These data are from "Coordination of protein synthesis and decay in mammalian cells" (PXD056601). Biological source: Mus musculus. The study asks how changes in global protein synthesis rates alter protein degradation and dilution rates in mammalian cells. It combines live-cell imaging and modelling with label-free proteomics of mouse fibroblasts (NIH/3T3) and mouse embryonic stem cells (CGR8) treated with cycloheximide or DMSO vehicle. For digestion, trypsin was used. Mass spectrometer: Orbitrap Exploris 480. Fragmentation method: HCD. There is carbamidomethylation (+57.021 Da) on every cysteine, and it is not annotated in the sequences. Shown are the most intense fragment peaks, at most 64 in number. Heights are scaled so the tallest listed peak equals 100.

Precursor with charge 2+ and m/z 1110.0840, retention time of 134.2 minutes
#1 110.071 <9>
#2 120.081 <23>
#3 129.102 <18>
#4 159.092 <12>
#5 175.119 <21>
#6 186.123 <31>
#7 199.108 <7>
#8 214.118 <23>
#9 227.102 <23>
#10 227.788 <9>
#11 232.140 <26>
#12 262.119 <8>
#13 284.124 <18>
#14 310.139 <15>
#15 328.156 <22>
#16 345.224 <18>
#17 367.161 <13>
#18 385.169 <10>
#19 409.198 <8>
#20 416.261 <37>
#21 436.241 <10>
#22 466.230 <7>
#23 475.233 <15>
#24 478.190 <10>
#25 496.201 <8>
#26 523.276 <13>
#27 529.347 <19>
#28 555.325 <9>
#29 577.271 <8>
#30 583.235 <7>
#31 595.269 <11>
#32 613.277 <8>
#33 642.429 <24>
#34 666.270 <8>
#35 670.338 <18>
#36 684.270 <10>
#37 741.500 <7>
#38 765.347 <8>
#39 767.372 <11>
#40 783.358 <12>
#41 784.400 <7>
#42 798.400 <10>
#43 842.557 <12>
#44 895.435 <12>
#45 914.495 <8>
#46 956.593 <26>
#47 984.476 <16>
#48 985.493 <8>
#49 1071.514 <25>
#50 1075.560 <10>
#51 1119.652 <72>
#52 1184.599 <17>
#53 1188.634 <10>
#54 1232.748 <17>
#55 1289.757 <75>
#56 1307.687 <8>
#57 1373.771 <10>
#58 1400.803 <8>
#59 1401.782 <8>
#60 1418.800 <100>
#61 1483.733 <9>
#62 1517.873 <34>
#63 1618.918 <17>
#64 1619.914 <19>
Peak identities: {"175.119": "y1", "199.108": "internal PE-CO", "227.102": "internal PE", "232.140": "y2", "284.124": "internal EGP", "345.224": "y3", "385.169": "internal TEGP", "416.261": "y4", "529.347": "y5", "583.235": "b6-H2O", "642.429": "y6", "741.500": "y7", "783.358": "b8-H2O", "914.495": "y17-NH3^2+", "956.593": "y9", "1119.652": "y10", "1289.757": "y12", "1401.782": "y13-NH3", "1418.800": "y13", "1517.873": "y14", "1618.918": "y15", "1619.914": "y15 iso1"}
Ranking:
  STEGPETVEGIYNTVLLAIGR (prob. 0.99)
Mods: none
Backbone bonds with an ion: 13 of 20
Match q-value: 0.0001
Protein match: Thioredoxin reductase 3 (Txnrd3, Q99MD6)
Position in protein: 426-446
Neutral mass: 2218.153 Da